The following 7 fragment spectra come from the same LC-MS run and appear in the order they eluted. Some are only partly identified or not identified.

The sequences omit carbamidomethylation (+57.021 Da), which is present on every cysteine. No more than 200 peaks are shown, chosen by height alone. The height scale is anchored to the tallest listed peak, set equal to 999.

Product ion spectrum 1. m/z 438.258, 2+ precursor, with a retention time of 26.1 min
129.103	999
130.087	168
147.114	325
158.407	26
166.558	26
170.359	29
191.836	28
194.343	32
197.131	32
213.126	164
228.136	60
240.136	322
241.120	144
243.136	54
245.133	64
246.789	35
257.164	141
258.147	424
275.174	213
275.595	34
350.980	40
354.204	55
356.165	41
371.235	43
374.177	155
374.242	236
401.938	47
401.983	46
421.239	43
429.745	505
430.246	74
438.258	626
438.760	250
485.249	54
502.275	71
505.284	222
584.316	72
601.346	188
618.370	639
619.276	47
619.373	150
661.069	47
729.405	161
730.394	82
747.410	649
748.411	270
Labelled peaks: 129.103 -> y1-H2O, 747.410 -> y6, 618.370 -> y5, 438.258 -> precursor 2+, 429.745 -> precursor-NH3 2+, 258.147 -> b2, 147.114 -> y1, 240.136 -> b2-H2O, 748.411 -> y6 M+1, 438.760 -> precursor 2+ M+1, 374.242 -> y3, 505.284 -> y4, 275.174 -> y2, 601.346 -> b5, 130.087 -> y1-NH3, 729.405 -> b6, 374.177 -> internal-ELM, 619.373 -> y5 M+1, 241.120 -> b2-NH3, 257.164 -> y2-H2O, 730.394 -> y6-NH3, 430.246 -> precursor-NH3 2+ M+1, 584.316 -> b5-NH3, 502.275 -> b4, 245.133 -> internal-LM, 228.136 -> internal-VQ, 354.204 -> b3-NH3, 243.136 -> internal-EL, 485.249 -> b4-NH3, 371.235 -> b3, 356.165 -> internal-ELM-H2O
Best match: KELMVQK
Confidence: 99%
Matched intensity: 92% | Bonds covered: 6 of 6 | Species: Homo sapiens | Observed mass: 874.501 Da | Order taken from the database: none

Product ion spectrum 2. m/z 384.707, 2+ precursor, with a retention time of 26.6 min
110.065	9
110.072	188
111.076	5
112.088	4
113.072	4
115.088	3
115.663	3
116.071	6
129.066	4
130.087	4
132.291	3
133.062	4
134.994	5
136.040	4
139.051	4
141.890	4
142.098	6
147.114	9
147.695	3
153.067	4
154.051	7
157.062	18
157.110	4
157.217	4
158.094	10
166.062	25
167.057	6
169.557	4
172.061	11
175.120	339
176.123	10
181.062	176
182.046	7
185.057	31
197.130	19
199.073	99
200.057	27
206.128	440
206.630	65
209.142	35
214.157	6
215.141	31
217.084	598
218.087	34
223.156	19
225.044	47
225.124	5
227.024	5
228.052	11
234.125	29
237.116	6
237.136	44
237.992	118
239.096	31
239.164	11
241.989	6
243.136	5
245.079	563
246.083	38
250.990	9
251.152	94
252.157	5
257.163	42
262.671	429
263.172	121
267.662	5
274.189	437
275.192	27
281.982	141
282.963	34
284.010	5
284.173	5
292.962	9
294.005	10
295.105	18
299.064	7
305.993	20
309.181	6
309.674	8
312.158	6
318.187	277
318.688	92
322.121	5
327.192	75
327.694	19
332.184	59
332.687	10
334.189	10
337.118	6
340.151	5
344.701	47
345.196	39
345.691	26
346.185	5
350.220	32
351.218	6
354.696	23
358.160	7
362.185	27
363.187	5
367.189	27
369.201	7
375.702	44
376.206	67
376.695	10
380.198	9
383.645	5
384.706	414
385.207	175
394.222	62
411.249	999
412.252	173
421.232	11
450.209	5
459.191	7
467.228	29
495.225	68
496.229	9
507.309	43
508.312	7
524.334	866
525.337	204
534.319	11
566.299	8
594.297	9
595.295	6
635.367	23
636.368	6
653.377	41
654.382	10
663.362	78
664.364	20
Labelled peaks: 411.249 -> y3, 524.334 -> y4, 217.084 -> a2, 245.079 -> b2, 274.189 -> y2, 262.671 -> y4 2+, 384.706 -> precursor 2+, 175.120 -> y1, 318.187 -> y5-H2O 2+, 525.337 -> y4 M+1, 110.072 -> imm H, 385.207 -> precursor 2+ M+1, 412.252 -> y3 M+1, 263.172 -> y4 2+ M+1, 251.152 -> internal-LH, 318.688 -> y5-H2O 2+ M+1, 327.192 -> y5 2+, 495.225 -> b4, 394.222 -> y3-NH3, 237.136 -> internal-HV, 375.702 -> precursor-H2O 2+, 507.309 -> y4-NH3, 257.163 -> y2-NH3, 653.377 -> y5, 246.083 -> b2 M+1, 209.142 -> internal-HV-CO, 218.087 -> a2 M+1, 350.220 -> internal-LHV, 215.141 -> internal-EL-CO, 467.228 -> a4, 275.192 -> y2 M+1, 362.185 -> internal-ELH-H2O, 635.367 -> y5-H2O, 223.156 -> internal-LH-CO, 327.694 -> y5 2+ M+1, 176.123 -> y1 M+1, 158.094 -> y1-NH3, 654.382 -> y5 M+1, 380.198 -> internal-ELH, 496.229 -> b4 M+1, 594.297 -> b5, 566.299 -> a5, 508.312 -> y4-NH3 M+1, 358.160 -> b3, 636.368 -> y5-H2O M+1, 595.295 -> b5 M+1, 252.157 -> internal-LH M+1, 363.187 -> internal-ELH-H2O M+1, 340.151 -> b3-H2O, 225.124 -> internal-EL-H2O, 111.076 -> imm H M+1, 243.136 -> internal-EL, 157.110 -> y1-H2O, 112.088 -> imm R-NH3
Best match: DELHVR
Confidence: 99%
Matched intensity: 77% | Bonds covered: 5 of 5 | Species: Homo sapiens | Observed mass: 767.399 Da | Order taken from the database: none

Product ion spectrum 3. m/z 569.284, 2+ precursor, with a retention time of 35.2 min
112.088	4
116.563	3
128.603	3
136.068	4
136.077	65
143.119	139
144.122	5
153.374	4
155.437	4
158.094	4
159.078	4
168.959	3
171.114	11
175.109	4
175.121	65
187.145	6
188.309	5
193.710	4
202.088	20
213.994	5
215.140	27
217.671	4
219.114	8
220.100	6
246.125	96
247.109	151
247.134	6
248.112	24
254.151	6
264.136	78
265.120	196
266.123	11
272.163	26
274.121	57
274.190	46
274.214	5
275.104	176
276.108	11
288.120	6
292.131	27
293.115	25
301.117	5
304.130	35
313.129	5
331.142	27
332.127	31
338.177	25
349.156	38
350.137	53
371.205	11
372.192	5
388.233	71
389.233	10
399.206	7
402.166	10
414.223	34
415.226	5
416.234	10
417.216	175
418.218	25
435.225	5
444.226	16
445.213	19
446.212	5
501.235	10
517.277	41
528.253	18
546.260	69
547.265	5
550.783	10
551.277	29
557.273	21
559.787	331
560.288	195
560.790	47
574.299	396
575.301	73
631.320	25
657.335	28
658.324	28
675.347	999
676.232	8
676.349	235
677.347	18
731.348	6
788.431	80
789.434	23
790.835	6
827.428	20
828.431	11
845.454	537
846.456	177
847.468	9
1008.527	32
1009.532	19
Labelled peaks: 675.347 -> y6, 845.454 -> y8, 574.299 -> y5, 676.349 -> y6 M+1, 265.120 -> a2, 846.456 -> y8 M+1, 275.104 -> b2-H2O, 143.119 -> internal-GI-CO, 788.431 -> y7, 575.301 -> y5 M+1, 388.233 -> y3, 546.260 -> b5-H2O, 136.077 -> imm Y, 175.121 -> y1, 350.137 -> b3, 274.190 -> y2, 517.277 -> y4, 414.223 -> y8-H2O 2+, 1008.527 -> y9, 332.127 -> b3-H2O, 657.335 -> y6-H2O, 658.324 -> y6-NH3, 215.140 -> internal-IT, 272.163 -> internal-GIT, 293.115 -> b2, 338.177 -> y6 2+, 789.434 -> y7 M+1, 557.273 -> y5-NH3, 445.213 -> b4-H2O, 1009.532 -> y9 M+1, 677.347 -> y6 M+2, 266.123 -> a2 M+1, 371.205 -> y3-NH3, 171.114 -> internal-GI, 276.108 -> b2-H2O M+1, 402.166 -> internal-TGEN, 389.233 -> y3 M+1, 187.145 -> internal-IT-CO, 254.151 -> internal-GIT-H2O, 288.120 -> internal-TGE, 547.265 -> b5-H2O M+1, 435.225 -> internal-YGIT, 446.212 -> b4-H2O M+1, 144.122 -> internal-GI-CO M+1, 301.117 -> internal-GEN, 112.088 -> imm R-NH3, 158.094 -> y1-NH3, 159.078 -> internal-TG
Best match: Q[Deamidated]YGITGENVR
Confidence: 75%
Competing matches: QYGITGENVR as its M+1 isotope 20%
Deamidation and a 13C precursor both add about 1 Da.
Species: Homo sapiens | Observed mass: 1136.553 Da

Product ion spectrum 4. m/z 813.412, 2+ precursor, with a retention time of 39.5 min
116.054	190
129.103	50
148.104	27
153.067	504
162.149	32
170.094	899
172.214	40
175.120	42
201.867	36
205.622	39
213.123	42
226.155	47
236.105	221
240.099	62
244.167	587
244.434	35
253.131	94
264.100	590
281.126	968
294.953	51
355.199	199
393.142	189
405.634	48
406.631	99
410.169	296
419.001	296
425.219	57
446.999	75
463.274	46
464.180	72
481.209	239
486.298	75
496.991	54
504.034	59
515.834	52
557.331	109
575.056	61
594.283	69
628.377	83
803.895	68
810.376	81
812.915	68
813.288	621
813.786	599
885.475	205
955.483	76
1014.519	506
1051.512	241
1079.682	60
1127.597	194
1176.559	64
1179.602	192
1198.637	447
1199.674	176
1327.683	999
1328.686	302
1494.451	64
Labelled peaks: 1327.683 -> y12, 281.126 -> b2-H2O, 244.167 -> y2, 1014.519 -> y9, 1198.637 -> y11, 1328.686 -> y12 M+1, 410.169 -> b3-H2O, 481.209 -> b4-H2O, 885.475 -> y8, 355.199 -> y3-H2O, 1127.597 -> y10, 557.331 -> y5, 628.377 -> y6, 486.298 -> y4, 594.283 -> b5-H2O, 129.103 -> y1-H2O, 226.155 -> y2-H2O
Best match: [Acetyl]-QQEALEEQAALEPK
Confidence: 99%
Matched intensity: 46% | Bonds covered: 9 of 13 | Species: Homo sapiens | Observed mass: 1624.809 Da | Order taken from the database: Q1-Q2, E7-Q8, L11-E12, P13-K14

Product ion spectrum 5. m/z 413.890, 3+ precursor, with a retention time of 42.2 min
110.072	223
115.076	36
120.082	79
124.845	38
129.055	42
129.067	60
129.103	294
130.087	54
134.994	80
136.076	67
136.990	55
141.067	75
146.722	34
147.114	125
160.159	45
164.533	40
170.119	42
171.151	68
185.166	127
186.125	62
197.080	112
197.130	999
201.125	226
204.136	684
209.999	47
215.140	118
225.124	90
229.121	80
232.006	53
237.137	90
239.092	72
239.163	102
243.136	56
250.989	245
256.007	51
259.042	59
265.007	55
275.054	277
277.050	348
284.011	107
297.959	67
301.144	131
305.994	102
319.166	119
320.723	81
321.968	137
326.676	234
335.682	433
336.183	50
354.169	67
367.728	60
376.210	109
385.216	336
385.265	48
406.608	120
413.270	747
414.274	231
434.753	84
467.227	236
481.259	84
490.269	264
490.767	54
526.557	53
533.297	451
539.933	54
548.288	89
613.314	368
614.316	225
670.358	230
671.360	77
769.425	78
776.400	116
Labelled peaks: 204.136 -> y2, 533.297 -> y5, 335.682 -> y6 2+, 385.216 -> y7 2+, 129.103 -> y1-H2O, 490.269 -> y9-H2O 2+, 467.227 -> internal-HTLD, 326.676 -> y6-H2O 2+, 670.358 -> y6, 110.072 -> imm H, 147.114 -> y1, 319.166 -> y3, 215.140 -> a2, 376.210 -> y7-H2O 2+, 225.124 -> b2-H2O, 434.753 -> y8 2+, 769.425 -> y7, 671.360 -> y6 M+1, 354.169 -> b3-H2O, 186.125 -> y2-H2O, 243.136 -> b2, 130.087 -> y1-NH3, 490.767 -> y9-H2O 2+ M+1, 336.183 -> y6 2+ M+1
Best match: Q[Deamidated]LEVVHTLDGK
Confidence: 90%
Matched intensity: 41% | Bonds covered: 8 of 10 | Species: Homo sapiens | Observed mass: 1238.648 Da | Order taken from the database: Q1-L2, T7-L8

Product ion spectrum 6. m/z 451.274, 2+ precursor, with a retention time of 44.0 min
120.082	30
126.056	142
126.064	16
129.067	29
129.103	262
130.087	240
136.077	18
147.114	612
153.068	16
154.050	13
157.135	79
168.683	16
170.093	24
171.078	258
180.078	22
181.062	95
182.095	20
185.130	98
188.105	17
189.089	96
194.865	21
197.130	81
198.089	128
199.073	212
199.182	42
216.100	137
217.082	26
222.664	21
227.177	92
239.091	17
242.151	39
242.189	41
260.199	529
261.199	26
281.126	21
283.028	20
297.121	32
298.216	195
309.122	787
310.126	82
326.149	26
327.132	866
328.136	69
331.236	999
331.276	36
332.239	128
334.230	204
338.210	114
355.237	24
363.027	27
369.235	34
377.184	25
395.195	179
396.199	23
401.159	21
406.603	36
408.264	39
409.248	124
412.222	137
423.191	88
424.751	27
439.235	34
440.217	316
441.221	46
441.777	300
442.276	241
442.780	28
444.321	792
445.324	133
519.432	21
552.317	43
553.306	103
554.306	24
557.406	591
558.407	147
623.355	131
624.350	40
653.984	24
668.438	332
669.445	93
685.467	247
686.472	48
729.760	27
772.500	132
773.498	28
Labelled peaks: 331.236 -> y3, 327.132 -> b3-NH3, 444.321 -> y4, 147.114 -> y1, 557.406 -> y5, 260.199 -> y2, 668.438 -> y6-NH3, 440.217 -> b4-NH3, 441.777 -> precursor-H2O 2+, 129.103 -> y1-H2O, 685.467 -> y6, 442.276 -> precursor-H2O 2+ M+1, 130.087 -> y1-NH3, 199.073 -> b2-NH3, 298.216 -> internal-LLA, 558.407 -> y5 M+1, 216.100 -> b2, 445.324 -> y4 M+1, 772.500 -> y7, 623.355 -> b6-H2O, 198.089 -> b2-H2O, 332.239 -> y3 M+1, 553.306 -> b5-NH3, 185.130 -> internal-LA, 669.445 -> y6-NH3 M+1, 227.177 -> internal-LL, 157.135 -> internal-LA-CO, 328.136 -> b3-NH3 M+1, 686.472 -> y6 M+1, 441.221 -> b4-NH3 M+1, 552.317 -> b5-H2O, 199.182 -> internal-LL-CO, 242.189 -> y2-H2O, 242.151 -> internal-QL, 439.235 -> b4-H2O, 773.498 -> y7 M+1, 442.780 -> precursor-H2O 2+ M+2, 261.199 -> y2 M+1, 326.149 -> b3-H2O, 554.306 -> b5-NH3 M+1, 355.237 -> internal-QLL, 222.664 -> y4 2+, 188.105 -> a2
Best match: QSQLLALK as its M+1 isotope
Confidence: 85%
Competing matches: Q[Deamidated]SQLLALK 5%
Deamidation and a 13C precursor both add about 1 Da.
Matched intensity: 74% | Bonds covered: 7 of 7 | Species: Homo sapiens | Observed mass: 900.533 Da (M+1 peak) | Order taken from the database: none

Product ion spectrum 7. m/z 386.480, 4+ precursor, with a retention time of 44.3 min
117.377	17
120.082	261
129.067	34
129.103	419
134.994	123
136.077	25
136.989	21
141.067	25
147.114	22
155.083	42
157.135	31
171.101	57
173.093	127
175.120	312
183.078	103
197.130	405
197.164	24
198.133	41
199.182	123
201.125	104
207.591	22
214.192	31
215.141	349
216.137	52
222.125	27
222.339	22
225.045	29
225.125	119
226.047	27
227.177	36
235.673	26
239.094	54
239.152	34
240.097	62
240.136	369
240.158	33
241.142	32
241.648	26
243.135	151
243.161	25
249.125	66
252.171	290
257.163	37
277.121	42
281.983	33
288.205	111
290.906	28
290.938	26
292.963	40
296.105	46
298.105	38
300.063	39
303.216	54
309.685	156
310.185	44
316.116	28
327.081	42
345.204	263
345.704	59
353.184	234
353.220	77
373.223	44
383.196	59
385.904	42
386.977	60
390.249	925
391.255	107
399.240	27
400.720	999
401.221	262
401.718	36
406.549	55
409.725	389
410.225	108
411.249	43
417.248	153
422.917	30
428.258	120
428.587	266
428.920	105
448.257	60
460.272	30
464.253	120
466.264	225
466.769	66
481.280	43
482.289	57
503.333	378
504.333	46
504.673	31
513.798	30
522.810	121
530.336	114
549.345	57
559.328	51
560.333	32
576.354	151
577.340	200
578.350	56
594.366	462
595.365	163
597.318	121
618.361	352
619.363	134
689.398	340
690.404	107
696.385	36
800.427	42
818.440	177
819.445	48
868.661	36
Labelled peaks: 400.720 -> y7-H2O 2+, 390.249 -> y3, 594.366 -> b5-H2O, 409.725 -> y7 2+, 503.333 -> y4, 618.361 -> y5, 215.141 -> a2, 689.398 -> y6, 175.120 -> y1, 252.171 -> y4 2+, 345.204 -> y6 2+, 401.221 -> y7-H2O 2+ M+1, 353.184 -> b3-H2O, 466.264 -> y8 2+, 818.440 -> y7, 595.365 -> b5-H2O M+1, 309.685 -> y5 2+, 243.135 -> b2, 619.363 -> y5 M+1, 199.182 -> internal-LI-CO, 522.810 -> y9 2+, 225.125 -> b2-H2O, 410.225 -> y7 2+ M+1, 690.404 -> y6 M+1, 391.255 -> y3 M+1, 201.125 -> internal-IS, 466.769 -> y8 2+ M+1, 345.704 -> y6 2+ M+1, 303.216 -> y2, 216.137 -> internal-SK, 819.445 -> y7 M+1, 504.333 -> y4 M+1, 373.223 -> y3-NH3, 310.185 -> y5 2+ M+1, 481.280 -> b4-H2O, 800.427 -> y7-H2O, 298.105 -> internal-EAD-H2O, 257.163 -> internal-QK, 227.177 -> internal-LI, 316.116 -> internal-EAD
Best match: ELQKLIEADISKR
Confidence: 99%
Matched intensity: 60% | Bonds covered: 10 of 12 | Species: Homo sapiens | Observed mass: 1541.891 Da | Order taken from the database: E1-L2, Q3-K4

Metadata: The specimen is from Homo sapiens. Digestion: trypsin. The data were collected using HCD fragmentation.